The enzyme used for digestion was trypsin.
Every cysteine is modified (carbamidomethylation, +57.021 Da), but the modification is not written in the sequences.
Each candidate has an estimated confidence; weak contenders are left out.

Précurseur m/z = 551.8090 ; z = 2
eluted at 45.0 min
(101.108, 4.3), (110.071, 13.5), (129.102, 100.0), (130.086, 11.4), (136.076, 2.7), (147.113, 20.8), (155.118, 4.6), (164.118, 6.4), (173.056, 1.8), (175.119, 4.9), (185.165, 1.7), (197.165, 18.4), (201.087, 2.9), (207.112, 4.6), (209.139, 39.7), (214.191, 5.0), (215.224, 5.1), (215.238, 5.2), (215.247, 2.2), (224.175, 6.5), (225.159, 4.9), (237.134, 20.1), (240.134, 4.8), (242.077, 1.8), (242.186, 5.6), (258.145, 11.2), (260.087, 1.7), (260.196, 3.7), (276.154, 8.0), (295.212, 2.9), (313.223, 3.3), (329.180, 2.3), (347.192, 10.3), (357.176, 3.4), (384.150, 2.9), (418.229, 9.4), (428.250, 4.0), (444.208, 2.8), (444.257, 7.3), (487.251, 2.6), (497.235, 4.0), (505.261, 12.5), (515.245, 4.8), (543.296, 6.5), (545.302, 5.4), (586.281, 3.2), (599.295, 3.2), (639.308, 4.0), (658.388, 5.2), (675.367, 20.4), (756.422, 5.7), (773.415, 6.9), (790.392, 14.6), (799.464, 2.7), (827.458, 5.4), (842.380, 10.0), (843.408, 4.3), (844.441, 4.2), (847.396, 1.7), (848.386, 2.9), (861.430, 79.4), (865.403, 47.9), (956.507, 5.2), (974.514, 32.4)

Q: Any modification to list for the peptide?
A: No, none to report.

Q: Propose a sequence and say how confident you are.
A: KIADGLSAAEK
Confidence: high
Other possibilities: none in contention

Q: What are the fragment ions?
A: y1 at 147.11 | y2 at 276.15 | y3 at 347.19 | y4 at 418.23 | y5 at 505.26 | y7 at 675.37 | y8 at 790.39 | y9 at 861.43 | y10 at 974.51 | b2 at 242.19 | b3 at 313.22 | b4 at 428.25 | b8 at 756.42 | b9 at 827.46 | b10 at 956.51 | y1-H2O at 129.10 | y1-NH3 at 130.09 | y2-H2O at 258.15 | y3-H2O at 329.18 | y5-H2O at 487.25 | b2-H2O at 224.18 | b2-NH3 at 225.16 | b3-H2O at 295.21 | a1 at 101.11 | a2 at 214.19 | a9 at 799.46 | precursor-NH3++ at 543.30 | int(DG) at 173.06 | int(AE) at 201.09 | int(IADG) at 357.18

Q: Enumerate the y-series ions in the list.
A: y1, y2, y3, y4, y5, y7, y8, y9 and y10.

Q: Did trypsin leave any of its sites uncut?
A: After K1; 1 in total.

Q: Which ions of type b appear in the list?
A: b2, b3, b4, b8, b9 and b10.

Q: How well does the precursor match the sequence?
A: Calc. m/z 551.8088, error +0.4 ppm.